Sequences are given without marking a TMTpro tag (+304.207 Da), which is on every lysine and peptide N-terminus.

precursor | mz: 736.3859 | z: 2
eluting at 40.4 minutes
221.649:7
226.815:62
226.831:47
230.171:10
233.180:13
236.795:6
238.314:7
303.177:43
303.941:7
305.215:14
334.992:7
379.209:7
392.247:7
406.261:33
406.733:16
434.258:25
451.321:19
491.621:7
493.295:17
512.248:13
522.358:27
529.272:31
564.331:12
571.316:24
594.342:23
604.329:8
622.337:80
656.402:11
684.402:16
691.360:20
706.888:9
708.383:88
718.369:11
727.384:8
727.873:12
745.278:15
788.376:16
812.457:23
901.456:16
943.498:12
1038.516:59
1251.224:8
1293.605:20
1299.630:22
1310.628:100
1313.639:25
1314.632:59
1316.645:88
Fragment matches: 303.177 y2 +QR, 529.272 y4 +PE, 788.376 y6 +QM, 901.456 y7 +L, 1038.516 y8 +H, 434.258 b1 +E, 571.316 b2 +H, 684.402 b3 +L, 812.457 b4 +Q, 406.733 b4²⁺, 943.498 b5 +M, 512.248 y4-NH3, 406.261 a1, 656.402 a3, 727.384 prec-H2O²⁺, 727.873 prec-NH3²⁺, 379.209 int(HLQ), 305.215 intact tag
Assignment: EHLQMPEQR
Assignment confidence: 0.99
Chemical formula: C56[13C]7H103N17[15N]2O19S; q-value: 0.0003

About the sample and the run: Enzyme used for proteolysis: trypsin. What were the spectra measured on? Orbitrap Fusion Lumos.